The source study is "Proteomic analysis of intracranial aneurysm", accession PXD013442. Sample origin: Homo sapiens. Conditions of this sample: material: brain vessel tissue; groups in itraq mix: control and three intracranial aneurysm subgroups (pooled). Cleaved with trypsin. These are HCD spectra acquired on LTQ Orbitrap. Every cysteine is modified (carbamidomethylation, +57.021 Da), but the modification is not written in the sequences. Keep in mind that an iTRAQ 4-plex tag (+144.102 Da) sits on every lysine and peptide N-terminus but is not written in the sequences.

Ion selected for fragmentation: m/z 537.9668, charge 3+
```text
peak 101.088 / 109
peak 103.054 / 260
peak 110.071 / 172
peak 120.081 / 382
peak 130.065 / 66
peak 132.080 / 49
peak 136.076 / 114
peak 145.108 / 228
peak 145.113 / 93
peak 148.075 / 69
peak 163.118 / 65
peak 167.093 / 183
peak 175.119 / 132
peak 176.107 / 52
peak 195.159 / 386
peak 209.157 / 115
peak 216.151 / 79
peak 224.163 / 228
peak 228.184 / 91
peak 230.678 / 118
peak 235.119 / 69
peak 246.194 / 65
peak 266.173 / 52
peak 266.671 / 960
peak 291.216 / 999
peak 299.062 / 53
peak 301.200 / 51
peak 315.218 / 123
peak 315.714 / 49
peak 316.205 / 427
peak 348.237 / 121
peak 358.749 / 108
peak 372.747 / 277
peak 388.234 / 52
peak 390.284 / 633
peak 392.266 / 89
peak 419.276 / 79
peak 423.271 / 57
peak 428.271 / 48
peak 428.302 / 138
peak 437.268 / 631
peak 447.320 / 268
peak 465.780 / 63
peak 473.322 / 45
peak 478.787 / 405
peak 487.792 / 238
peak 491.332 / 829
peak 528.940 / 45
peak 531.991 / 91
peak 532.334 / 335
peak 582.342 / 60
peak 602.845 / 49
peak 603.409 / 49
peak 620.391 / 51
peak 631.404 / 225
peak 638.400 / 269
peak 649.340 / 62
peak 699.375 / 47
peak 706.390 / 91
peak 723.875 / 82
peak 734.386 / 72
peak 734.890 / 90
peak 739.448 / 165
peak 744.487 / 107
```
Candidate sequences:
1. AVLFCLSDDKR (confidence 90%)
Chemical formula: C65[13C]6H118N18[15N]2O20S
Error: +5.7 ppm
Explained intensity: 12%
Bonds covered: 5 of 10
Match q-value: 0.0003
From protein: Cofilin-2 (CFL2, Q9Y281)
Organism: Homo sapiens
Annotated peaks: 120.08 is Imm-F | 447.32 is y2 | 224.16 is y2^2 | 428.30 is b3 | 175.12 is y1 | 315.22 is b2 | 216.15 is b1 | 649.34 is y9^2